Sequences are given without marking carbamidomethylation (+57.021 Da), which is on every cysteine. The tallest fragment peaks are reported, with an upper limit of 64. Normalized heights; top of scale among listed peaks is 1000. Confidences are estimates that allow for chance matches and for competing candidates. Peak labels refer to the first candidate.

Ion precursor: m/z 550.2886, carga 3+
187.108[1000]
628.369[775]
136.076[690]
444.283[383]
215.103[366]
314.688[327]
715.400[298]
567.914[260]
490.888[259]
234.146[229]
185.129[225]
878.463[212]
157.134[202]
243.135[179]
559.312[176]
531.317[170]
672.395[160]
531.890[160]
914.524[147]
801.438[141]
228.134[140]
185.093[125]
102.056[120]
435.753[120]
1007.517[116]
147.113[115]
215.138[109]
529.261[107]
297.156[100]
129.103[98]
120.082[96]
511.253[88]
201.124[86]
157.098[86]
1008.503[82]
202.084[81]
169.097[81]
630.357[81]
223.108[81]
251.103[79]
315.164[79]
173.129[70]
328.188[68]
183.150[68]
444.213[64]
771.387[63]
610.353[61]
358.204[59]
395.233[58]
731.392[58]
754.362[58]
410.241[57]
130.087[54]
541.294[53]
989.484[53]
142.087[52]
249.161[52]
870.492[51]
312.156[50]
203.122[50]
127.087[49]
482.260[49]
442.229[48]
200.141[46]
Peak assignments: imm E at 102.06, y1-H2O+ at 129.10, y1-NH3+ at 130.09, imm Y at 136.08, y1+ at 147.11, int. SP-CO at 157.10, int. SL-CO at 173.13, int. SP at 185.09, a2+ at 187.11, int. LN-CO at 200.14, int. SL at 201.12, int. NS at 202.08, b2+ at 215.10, int. LE-CO at 215.14, int. YS-CO at 223.11, int. LN at 228.13, y2+ at 234.15, int. LE at 243.14, int. YS at 251.10, y6++ at 314.69, b3+ at 328.19, y7++ at 358.20, int. PSPI at 395.23, b4+ at 442.23, int. NSLE at 444.21, y4+ at 444.28, int. PSPIS at 482.26, b5-H2O+ at 511.25, b5+ at 529.26, y5+ at 531.32, y6-H2O+ at 610.35, y6+ at 628.37, y7+ at 715.40, b7-NH3+ at 754.36, b7+ at 771.39, y8+ at 878.46, y9+ at 1007.52
Possible sequences:
#1 DVLNSLEYSPSPISK - 0.99
Mods: none | Molecular formula: C73H117N17O26 | Intensity explained: 70% | Measured neutral mass: 1647.844 Da | Order not shown by the fragments: D1-V2, P12-I13

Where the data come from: This one is from Homo sapiens. Experimental condition: material: colorectal tissue, microdissected cells (FFPE); clinical group: adenoma. Peptides were generated by digestion with trypsin. Fragmentation = HCD.